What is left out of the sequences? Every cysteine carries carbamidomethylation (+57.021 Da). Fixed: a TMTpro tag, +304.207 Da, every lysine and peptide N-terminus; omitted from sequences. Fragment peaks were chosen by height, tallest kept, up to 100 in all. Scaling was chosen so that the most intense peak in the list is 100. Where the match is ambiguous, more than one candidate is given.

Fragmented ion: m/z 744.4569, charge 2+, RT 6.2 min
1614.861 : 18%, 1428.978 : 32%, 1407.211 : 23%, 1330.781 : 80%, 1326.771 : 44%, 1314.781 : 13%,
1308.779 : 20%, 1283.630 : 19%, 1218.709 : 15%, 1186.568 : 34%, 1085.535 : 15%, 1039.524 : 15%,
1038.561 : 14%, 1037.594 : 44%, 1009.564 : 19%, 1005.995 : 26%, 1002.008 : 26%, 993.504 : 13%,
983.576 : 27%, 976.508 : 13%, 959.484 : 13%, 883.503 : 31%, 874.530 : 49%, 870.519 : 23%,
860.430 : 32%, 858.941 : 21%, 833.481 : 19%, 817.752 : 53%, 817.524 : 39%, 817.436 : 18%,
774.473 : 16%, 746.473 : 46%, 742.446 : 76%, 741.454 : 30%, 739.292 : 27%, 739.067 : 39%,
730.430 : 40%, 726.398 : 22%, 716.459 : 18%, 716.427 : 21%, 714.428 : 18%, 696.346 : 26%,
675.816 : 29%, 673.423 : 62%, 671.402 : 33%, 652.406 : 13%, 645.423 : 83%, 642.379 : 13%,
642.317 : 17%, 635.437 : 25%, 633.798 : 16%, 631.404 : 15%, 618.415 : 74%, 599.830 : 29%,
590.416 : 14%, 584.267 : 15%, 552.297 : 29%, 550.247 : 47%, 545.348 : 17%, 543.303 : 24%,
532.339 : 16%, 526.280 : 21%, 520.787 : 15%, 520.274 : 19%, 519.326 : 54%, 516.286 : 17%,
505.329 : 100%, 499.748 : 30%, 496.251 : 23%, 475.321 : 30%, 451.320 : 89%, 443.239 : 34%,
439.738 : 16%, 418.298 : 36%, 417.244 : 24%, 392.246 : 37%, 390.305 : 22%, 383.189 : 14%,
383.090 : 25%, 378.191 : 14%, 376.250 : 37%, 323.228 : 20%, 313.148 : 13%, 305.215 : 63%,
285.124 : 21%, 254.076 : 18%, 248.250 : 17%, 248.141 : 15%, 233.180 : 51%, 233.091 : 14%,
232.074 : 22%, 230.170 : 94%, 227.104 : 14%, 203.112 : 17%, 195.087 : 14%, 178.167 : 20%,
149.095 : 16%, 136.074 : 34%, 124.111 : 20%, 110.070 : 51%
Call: SLLQAGYK
Estimated confidence: 99%
Monoisotopic mass: 1486.9005 Da
Explained intensity: 23%
Bonds covered: 7 of 7
Source protein: Prothrombin (F2, P00734)
Measured neutral mass: 1486.899 Da
Specificity: one end was not made by the enzyme
What each peak is:
505.33 → b2
451.32 → y1
742.45 → y4
618.42 → b3
305.22 → intact tag
874.53 → b6
746.47 → b4
1037.59 → b7
392.25 → b1
136.07 → immonium Y
671.40 → y3
983.58 → y6
590.42 → a3

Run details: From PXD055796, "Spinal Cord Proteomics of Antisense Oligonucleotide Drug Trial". The sample is from Homo sapiens. Recorded for this sample: run type: fraction series; material: spinal cord tissue; extract: high-pH reversed-phase peptide fraction; fraction: 24. Cleaved with trypsin. The measurements used Orbitrap Astral as the mass spectrometer and HCD for fragmentation.